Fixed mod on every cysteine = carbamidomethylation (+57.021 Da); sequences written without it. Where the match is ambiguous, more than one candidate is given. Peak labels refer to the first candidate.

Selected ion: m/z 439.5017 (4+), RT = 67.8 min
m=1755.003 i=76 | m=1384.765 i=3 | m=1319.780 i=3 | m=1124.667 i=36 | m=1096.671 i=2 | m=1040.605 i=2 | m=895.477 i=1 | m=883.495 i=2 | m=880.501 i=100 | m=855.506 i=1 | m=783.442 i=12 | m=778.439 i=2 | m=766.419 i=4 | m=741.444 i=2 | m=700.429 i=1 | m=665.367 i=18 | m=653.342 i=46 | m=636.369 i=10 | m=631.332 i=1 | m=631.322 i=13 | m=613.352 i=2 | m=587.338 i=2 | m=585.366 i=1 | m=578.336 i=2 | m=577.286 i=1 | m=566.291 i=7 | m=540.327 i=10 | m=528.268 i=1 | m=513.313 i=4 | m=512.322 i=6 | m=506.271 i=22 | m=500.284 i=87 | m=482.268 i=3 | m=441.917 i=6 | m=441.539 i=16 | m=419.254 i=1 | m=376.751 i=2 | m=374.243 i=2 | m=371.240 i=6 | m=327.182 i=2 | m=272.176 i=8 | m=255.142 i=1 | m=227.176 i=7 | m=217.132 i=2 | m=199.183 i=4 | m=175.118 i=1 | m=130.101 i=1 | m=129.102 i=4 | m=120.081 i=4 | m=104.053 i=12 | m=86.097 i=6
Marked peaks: 175.118 (y1) | 272.176 (y2) | 371.240 (y3) | 500.284 (y4) | 631.322 (y5) | 613.352 (b5) | 741.444 (b6) | 513.313 (b9 2+) | 1124.667 (b10) | 1384.765 (b12) | 255.142 (y2-NH3) | 482.268 (b4-H2O) | 419.254 (b7-NH3 2+) | 1096.671 (a10) | 86.097 (imm(L/I)) | 104.053 (imm(M))
Peptide call: LKEELKLGNVMEVPR
P(correct): 99%
Modifications: none | Calculated mass: 1753.9760 Da | Precursor error: +0.9 ppm | Share of listed intensity explained: 33% | Cleavages seen: 8 of 14 | Protein's organism: Pseudomonas fluorescens | Measured neutral mass: 1753.978 Da | Order not shown by the fragments: L1-L5, L7-N9

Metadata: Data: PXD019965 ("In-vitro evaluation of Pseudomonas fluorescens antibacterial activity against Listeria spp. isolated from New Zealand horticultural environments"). Source organism: Pseudomonas fluorescens. Cultures grown 24 h in BHI broth, pelleted; whole-cell lysates urea-denatured, cysteines alkylated with iodoacetamide, trypsin digested; nanoLC-MS/MS on TripleTOF 6600 with information-dependent acquisition, ProteinPilot search against UniProt P. fluorescens. The enzyme used for digestion was trypsin. Instrument = TripleTOF 6600.